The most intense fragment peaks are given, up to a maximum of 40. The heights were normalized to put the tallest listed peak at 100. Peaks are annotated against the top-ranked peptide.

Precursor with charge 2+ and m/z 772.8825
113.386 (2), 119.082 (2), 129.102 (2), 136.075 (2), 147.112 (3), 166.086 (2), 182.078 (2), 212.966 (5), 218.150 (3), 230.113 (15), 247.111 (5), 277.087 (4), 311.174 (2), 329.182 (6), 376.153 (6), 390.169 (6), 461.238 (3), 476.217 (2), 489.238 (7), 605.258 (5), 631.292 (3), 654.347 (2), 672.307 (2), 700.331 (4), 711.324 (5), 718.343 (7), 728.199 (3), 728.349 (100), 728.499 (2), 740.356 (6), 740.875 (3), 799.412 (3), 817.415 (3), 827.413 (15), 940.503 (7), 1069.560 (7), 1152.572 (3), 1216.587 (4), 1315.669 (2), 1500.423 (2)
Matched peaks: 230.113 -> b2, 247.111 -> internal-VM[Oxidation], 277.087 -> internal-M[Oxidation]E, 311.174 -> b3-H2O, 329.182 -> b3, 376.153 -> internal-VM[Oxidation]E, 390.169 -> internal-M[Oxidation]EL, 476.217 -> b4, 489.238 -> internal-VM[Oxidation]EL, 605.258 -> b5, 631.292 -> y5, 654.347 -> b6-CH4SO, 700.331 -> b6-H2O, 711.324 -> y6-NH3, 718.343 -> b6, 728.349 -> y6, 799.412 -> b7-H2O, 817.415 -> b7, 827.413 -> y7, 940.503 -> y8, 1069.560 -> y9, 1216.587 -> y10
Candidate sequences:
1. TQVM[Oxidation]ELVPPANC[Propionamide]R (prob. 99%)
Modified residues: oxidation on M4 and propionamide on C12
Elemental formula: C64H109N19O21S2
Theoretical neutral mass: 1543.7487 Da
Mass error: +1.1 ppm
Share of listed intensity explained: 82%
Protein match: Guanidinoacetate N-methyltransferase (GAMT, Q2TBQ3)
Location: 209-221
Residues the ladder does not order: T1-Q2, P9-R13

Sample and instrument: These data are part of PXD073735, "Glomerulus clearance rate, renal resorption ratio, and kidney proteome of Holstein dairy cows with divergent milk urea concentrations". Sample source (organism): Bos taurus. The sample: strain: German Holstein; material: kidney cortex and medulla; medium: total mixed ration, 15% crude protein. The peptides result from digestion with trypsin. The mass spectrometer used for acquisition was Q Exactive HF.